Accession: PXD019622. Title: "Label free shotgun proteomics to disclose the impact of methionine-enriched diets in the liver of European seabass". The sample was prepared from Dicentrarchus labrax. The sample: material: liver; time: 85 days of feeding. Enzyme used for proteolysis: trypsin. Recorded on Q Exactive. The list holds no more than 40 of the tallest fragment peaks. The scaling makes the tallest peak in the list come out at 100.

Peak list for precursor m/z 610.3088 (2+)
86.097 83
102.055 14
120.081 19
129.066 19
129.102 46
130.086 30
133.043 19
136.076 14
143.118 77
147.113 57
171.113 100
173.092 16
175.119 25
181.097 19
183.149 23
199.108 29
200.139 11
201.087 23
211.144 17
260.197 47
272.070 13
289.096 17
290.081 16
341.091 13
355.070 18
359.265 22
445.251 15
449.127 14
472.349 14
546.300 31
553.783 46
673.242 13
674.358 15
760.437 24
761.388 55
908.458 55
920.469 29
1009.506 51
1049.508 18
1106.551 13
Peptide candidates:
- VAEC[Carbamidomethyl]C[Carbamidomethyl]QLVLK - fairly high
Mods: carbamidomethylation on C4 and carbamidomethylation on C5
Formula: C51H90N14O16S2
Monoisotopic mass: 1218.6101 Da
Error: -5.7 ppm
Bond coverage: 7 of 9
Observed mass: 1218.603 Da
Peak identities:
86.097 83 imm L/I
102.055 14 imm E
120.081 19 ?
129.066 19 ?
129.102 46 y1-18
130.086 30 y1-17
133.043 19 imm C(cam)
136.076 14 ?
143.118 77 a2
147.113 57 y1
171.113 100 b2
173.092 16 AE-28 internal
175.119 25 ?
181.097 19 ?
183.149 23 ?
199.108 29 ?
200.139 11 ?
201.087 23 AE internal
211.144 17 ?
260.197 47 y2
272.070 13 EC[Carbamidomethyl]-18 internal
289.096 17 C[Carbamidomethyl]Q internal
290.081 16 EC[Carbamidomethyl] internal
341.091 13 ?
355.070 18 ?
359.265 22 y3
445.251 15 ?
449.127 14 C[Carbamidomethyl]C[Carbamidomethyl]Q internal
472.349 14 y4
546.300 31 ?
553.783 46 ?
673.242 13 ?
674.358 15 ?
760.437 24 y6
761.388 55 ?
908.458 55 ?
920.469 29 y7
1009.506 51 ?
1049.508 18 y8
1106.551 13 ?